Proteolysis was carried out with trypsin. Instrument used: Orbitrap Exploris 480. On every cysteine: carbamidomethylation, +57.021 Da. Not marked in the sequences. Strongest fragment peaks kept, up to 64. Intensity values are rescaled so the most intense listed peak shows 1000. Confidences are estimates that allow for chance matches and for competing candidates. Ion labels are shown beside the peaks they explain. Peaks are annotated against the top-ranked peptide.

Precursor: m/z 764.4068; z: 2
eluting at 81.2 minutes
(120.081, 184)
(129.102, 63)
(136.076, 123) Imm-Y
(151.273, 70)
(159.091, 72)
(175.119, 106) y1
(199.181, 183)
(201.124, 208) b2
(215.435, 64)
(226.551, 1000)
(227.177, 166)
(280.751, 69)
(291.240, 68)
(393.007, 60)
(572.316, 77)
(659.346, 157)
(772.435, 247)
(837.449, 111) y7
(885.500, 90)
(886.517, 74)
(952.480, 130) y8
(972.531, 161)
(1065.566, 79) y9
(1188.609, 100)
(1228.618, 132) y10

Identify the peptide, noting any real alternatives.
SLVYLDADTLVYR (confident, 99%)

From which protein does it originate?
Glycosyltransferase family 8 protein (FOMPIDRAFT_140739, S8FG31, Fomitopsis schrenkii), residues 176 to 188.

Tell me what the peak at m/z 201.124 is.
The ion at m/z 201.124 is b2, corresponding to the first 2 residues (SL), charge 1+.

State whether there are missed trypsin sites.
Missed cleavages: none.